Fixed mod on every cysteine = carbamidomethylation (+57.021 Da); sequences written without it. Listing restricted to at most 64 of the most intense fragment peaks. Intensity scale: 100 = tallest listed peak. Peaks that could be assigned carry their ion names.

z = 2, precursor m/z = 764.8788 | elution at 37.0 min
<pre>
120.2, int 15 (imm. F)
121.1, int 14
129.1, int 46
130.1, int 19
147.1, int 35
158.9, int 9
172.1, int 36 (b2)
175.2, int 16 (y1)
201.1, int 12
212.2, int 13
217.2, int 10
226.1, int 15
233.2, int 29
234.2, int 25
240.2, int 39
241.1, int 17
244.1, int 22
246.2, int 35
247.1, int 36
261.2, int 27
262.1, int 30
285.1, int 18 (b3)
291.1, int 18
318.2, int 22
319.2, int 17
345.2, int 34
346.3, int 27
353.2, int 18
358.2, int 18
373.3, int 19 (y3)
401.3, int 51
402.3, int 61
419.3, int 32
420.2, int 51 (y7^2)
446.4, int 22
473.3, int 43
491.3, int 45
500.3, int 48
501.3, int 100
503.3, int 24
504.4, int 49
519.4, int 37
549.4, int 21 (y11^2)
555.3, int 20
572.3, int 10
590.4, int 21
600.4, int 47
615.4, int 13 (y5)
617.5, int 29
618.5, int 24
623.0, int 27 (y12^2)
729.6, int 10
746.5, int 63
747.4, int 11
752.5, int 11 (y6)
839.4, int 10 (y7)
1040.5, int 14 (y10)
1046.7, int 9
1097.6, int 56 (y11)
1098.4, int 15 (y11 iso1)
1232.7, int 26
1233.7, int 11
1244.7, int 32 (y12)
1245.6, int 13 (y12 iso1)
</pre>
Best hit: GNIFGGGSSHIETPR
Probability correct: 0.90
Other possibilities: none found
Modifications: none
Chemical formula: C65H101N21O22
Monoisotopic mass: 1527.7430 Da
Error: +0.0 ppm
Intensity explained: 21%
Cleavages seen: 9 of 14
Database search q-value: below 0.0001
Protein match: alcohol dehydrogenase (MSMEG_0217, A0QNZ4)
Location: 311-325
Organism: Mycolicibacterium smegmatis
Observed mass: 1527.743 Da
Residues the ladder does not order: G1-N2, G6-S8, I11-E12, T13-P14

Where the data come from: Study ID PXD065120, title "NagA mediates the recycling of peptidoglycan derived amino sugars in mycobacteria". Sample source (organism): Mycolicibacterium smegmatis. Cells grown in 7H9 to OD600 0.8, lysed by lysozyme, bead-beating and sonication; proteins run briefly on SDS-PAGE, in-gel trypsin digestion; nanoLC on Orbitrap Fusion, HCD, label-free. Recorded for this sample: material: whole cells; medium: Middlebrook 7H9; time: mid-exponential phase (OD600 0.8); genotype: wild type. Proteolytic enzyme: trypsin. Data were collected on Orbitrap Fusion. MS2 resolution: low (0.5 m/z tolerance).